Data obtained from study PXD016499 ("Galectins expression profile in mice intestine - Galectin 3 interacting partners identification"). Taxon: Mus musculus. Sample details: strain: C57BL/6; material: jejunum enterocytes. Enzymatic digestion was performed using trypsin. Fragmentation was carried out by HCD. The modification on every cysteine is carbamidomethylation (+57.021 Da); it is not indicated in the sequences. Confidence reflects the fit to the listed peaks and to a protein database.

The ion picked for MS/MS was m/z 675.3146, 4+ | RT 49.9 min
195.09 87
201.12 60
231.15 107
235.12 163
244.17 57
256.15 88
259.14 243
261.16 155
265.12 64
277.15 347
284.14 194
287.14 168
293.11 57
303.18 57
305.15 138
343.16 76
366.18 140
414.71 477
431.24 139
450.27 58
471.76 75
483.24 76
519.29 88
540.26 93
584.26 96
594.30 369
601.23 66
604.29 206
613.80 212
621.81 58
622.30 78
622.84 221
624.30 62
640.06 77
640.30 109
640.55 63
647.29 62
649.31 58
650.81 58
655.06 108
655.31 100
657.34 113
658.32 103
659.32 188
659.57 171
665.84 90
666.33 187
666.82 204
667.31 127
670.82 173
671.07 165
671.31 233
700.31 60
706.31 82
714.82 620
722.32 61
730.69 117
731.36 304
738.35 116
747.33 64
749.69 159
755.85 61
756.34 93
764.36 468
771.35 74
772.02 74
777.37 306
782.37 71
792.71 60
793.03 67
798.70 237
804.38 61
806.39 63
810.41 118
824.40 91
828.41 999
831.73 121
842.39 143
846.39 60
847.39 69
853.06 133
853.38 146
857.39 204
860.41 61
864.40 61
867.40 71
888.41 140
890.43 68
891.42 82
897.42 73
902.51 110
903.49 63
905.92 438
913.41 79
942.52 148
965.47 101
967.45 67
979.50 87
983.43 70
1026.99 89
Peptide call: [+42.0106]-VYM[+15.9949]GHGGKPWVSDFNHPHYQAGR
Posterior probability: 0.80
Precursor neutral mass: 2697.229 Da
Peak annotations: 195.09 is int. GH | 235.12 is int. HP | 256.15 is int. PW-28 | 277.15 is a(2) | 284.14 is int. PW | 287.14 is b(2)-18 | 303.18 is y(3) | 305.15 is b(2) | 366.18 is y(6)(2+) | 414.71 is y(7)(2+) | 431.24 is y(4) | 483.24 is y(8)(2+) | 540.26 is y(9)(2+) | 594.30 is y(5) | 604.29 is y(15)(3+) | 613.80 is y(10)(2+) | 659.32 is precursor-64(4+) | 659.57 is precursor-64(4+) M+1 | 670.82 is precursor-18(4+) | 671.07 is precursor-17(4+) | 671.31 is y(11)(2+) | 706.31 is y(12)-17(2+) | 714.82 is y(12)(2+) | 730.69 is y(19)(3+) | 731.36 is y(6) | 749.69 is y(20)(3+) | 755.85 is y(13)-17(2+) | 756.34 is y(13)-17(2+) M+1 | 764.36 is y(13)(2+) | 798.70 is y(21)(3+) | 824.40 is b(8)-64 | 828.41 is y(7) | 853.06 is y(22)(3+) | 857.39 is y(14)(2+) | 860.41 is a(8) | 867.40 is b(15)(2+) | 888.41 is b(8) | 897.42 is y(15)-17(2+) | 905.92 is y(15)(2+) | 965.47 is y(8) | 967.45 is b(9)-18 | 1026.99 is y(18)(2+)